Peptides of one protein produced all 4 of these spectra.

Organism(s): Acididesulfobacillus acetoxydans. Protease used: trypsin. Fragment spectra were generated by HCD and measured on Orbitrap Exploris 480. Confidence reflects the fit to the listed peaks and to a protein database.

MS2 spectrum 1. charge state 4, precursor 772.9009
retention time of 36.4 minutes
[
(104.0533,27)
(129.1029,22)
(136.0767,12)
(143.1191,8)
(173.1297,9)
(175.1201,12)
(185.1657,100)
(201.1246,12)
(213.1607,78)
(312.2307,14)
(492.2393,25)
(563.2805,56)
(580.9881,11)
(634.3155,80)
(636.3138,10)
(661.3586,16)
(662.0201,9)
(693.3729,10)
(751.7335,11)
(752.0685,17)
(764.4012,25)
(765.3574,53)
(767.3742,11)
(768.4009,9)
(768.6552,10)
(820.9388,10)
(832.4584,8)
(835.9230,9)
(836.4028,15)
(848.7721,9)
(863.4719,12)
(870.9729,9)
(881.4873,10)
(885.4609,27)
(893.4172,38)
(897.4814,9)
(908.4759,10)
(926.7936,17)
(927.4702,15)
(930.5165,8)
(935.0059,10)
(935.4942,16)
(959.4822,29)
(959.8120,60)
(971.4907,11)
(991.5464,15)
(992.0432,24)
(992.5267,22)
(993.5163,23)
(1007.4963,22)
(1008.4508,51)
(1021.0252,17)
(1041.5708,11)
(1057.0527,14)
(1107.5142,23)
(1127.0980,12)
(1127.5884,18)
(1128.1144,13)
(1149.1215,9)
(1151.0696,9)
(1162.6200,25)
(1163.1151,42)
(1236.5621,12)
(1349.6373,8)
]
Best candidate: IVVAYDKTGKPITTHDLEVDGAMAAWMR
Match confidence: 0.99
Not ruled out: none found
Annotation: [(104.0533, "imm M"), (136.0767, "imm Y"), (175.1201, "y1"), (185.1657, "a2"), (213.1607, "b2"), (312.2307, "b3"), (492.2393, "y3"), (563.2805, "y4"), (634.3155, "y5"), (661.3586, "b6"), (751.7335, "b21+++"), (752.0685, "b21+++ M+1"), (765.3574, "y6"), (767.3742, "y21+++"), (768.4009, "p-H2O++++"), (768.6552, "p-H2O++++ M+1"), (836.4028, "y7"), (893.4172, "y8"), (959.4822, "y26+++"), (959.8120, "y26+++ M+1"), (991.5464, "b18++"), (992.0432, "b18++ M+1"), (1007.4963, "y18++"), (1008.4508, "y9"), (1107.5142, "y10"), (1127.0980, "b21++"), (1162.6200, "b22++"), (1163.1151, "b22++ M+1"), (1236.5621, "y11"), (1349.6373, "y12")]

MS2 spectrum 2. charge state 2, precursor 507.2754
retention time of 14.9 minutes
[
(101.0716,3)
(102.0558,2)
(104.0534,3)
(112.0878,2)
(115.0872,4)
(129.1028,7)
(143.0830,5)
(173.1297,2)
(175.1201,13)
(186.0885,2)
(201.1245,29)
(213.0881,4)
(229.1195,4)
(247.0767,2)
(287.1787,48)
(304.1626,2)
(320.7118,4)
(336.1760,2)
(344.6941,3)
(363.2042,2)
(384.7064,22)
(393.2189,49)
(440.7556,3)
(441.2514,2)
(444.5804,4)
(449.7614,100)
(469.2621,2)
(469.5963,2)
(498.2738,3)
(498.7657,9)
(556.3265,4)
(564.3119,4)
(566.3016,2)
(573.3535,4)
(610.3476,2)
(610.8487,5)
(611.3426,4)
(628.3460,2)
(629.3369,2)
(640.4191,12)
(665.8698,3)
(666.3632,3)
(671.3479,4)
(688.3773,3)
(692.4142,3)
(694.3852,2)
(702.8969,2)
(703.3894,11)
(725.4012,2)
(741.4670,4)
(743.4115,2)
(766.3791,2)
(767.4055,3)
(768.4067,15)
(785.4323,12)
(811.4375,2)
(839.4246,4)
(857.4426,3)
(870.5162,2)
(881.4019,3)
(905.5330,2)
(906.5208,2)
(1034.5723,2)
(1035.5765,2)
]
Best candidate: DLPDLRER
Match confidence: 0.99
Not ruled out: none found
Annotation: [(102.0558, "imm E"), (112.0878, "imm R-NH3"), (175.1201, "y1"), (201.1245, "a2"), (213.0881, "int(PD)"), (229.1195, "b2"), (287.1787, "y4++"), (304.1626, "y2"), (336.1760, "y5-NH3++"), (344.6941, "y5++"), (384.7064, "y6-NH3++"), (393.2189, "y6++"), (440.7556, "y7-H2O++"), (441.2514, "y7-NH3++"), (449.7614, "y7++"), (498.2738, "p-H2O++"), (498.7657, "p-NH3++"), (556.3265, "y4-NH3"), (573.3535, "y4"), (671.3479, "y5-NH3"), (688.3773, "y5"), (768.4067, "y6-NH3"), (785.4323, "y6"), (811.4375, "a7"), (839.4246, "b7")]

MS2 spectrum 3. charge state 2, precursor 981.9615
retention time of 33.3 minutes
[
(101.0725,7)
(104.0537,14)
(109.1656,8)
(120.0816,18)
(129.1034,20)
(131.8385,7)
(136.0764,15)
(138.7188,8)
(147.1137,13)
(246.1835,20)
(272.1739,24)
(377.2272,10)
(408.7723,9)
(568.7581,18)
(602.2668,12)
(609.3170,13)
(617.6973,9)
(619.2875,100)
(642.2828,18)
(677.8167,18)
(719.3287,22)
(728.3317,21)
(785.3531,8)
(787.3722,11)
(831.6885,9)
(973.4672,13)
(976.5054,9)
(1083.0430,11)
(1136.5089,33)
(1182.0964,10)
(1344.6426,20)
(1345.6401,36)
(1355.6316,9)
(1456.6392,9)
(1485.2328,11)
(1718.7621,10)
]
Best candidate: RFEADPAYADFATMMVK
Match confidence: 0.99
Not ruled out: none found
Annotation: [(104.0537, "imm M"), (120.0816, "imm F"), (129.1034, "y1-H2O"), (136.0764, "imm Y"), (147.1137, "y1"), (246.1835, "y2"), (377.2272, "y3"), (568.7581, "b10++"), (602.2668, "b5-NH3"), (609.3170, "y5"), (619.2875, "b5"), (642.2828, "b11++"), (677.8167, "b12++"), (719.3287, "b13-H2O++"), (728.3317, "b13++"), (785.3531, "b14-NH3++"), (787.3722, "b7"), (973.4672, "p-NH3++"), (1136.5089, "b10"), (1344.6426, "y12")]

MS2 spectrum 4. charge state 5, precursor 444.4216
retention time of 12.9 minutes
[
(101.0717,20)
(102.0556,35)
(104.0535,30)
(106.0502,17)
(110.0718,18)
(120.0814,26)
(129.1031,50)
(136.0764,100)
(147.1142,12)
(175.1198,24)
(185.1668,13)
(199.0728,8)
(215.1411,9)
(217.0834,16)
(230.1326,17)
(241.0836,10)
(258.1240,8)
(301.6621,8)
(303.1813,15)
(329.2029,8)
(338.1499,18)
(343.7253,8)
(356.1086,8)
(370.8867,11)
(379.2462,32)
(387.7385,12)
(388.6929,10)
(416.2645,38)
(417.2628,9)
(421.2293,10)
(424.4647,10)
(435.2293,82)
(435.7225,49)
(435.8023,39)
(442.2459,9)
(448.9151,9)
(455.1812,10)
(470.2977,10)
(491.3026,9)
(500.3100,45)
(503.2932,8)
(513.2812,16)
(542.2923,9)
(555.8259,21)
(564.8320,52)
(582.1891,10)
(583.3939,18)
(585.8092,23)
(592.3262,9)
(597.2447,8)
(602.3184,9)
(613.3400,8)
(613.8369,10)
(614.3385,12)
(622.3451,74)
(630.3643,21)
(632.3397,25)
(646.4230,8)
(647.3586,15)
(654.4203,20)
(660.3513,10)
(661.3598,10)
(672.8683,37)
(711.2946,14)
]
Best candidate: MQHEANYTDEELAKRNLR
Match confidence: 0.99
Not ruled out: none found
Annotation: [(101.0717, "imm Q"), (102.0556, "imm E"), (104.0535, "imm M"), (110.0718, "imm H"), (136.0764, "imm Y"), (175.1198, "y1"), (338.1499, "int(HEA)"), (343.7253, "y5++"), (379.2462, "y6++"), (448.9151, "y11+++"), (491.3026, "y8-H2O++"), (500.3100, "y8++"), (555.8259, "y9-H2O++"), (564.8320, "y9++"), (597.2447, "b5"), (613.3400, "y10-H2O++"), (613.8369, "y10-NH3++"), (614.3385, "y10-NH3++ M+1"), (622.3451, "y10++"), (672.8683, "y11++"), (711.2946, "b6")]

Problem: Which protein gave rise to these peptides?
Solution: Formate--tetrahydrofolate ligase (fhs, A0A8S0VVP6).

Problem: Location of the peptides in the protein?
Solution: MQHEANYTDEELAKRNLR (156-173), DLPDLRER (232-239), IVVAYDKTGKPITTHDLEVDGAMAAWMR (243-270), RFEADPAYADFATMMVK (501-517).

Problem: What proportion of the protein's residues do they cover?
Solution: 71 of 586 amino acid residues (12%).